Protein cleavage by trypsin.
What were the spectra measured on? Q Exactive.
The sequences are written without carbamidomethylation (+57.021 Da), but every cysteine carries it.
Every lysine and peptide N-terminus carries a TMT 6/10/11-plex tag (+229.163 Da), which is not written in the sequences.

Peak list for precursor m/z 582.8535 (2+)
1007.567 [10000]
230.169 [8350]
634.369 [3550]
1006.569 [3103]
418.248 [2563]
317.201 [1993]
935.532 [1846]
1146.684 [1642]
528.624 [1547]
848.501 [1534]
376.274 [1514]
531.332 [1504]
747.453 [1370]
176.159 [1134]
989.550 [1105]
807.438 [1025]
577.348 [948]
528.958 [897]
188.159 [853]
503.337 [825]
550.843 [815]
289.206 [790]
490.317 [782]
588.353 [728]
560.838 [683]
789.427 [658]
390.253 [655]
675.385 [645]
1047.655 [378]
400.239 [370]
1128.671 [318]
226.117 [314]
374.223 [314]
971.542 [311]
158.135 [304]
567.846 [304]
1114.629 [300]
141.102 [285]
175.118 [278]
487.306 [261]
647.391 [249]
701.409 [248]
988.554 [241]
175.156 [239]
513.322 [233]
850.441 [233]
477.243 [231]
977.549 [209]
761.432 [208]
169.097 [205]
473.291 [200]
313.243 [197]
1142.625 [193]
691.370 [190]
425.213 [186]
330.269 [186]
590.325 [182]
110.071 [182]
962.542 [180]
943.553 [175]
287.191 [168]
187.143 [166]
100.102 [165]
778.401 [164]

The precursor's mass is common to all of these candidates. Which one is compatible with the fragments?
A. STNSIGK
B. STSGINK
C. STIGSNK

STIGSNK, candidate C. Compare the matched b and y ions: 6 for A, 8 for B and 12 for C.

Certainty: 99%
Fragment annotation:
376.274 → y1 +K
490.317 → y2 +N
577.348 → y3 +S
634.369 → y4 +G
747.453 → y5 +I
848.501 → y6 +T
317.201 → b1 +S
418.248 → b2 +T
531.332 → b3 +I
588.353 → b4 +G
675.385 → b5 +S
789.427 → b6 +N
473.291 → y2-NH3
400.239 → b2-H2O
513.322 → b3-H2O
289.206 → a1
390.253 → a2
503.337 → a3
647.391 → a5
761.432 → a6
230.169 → whole tag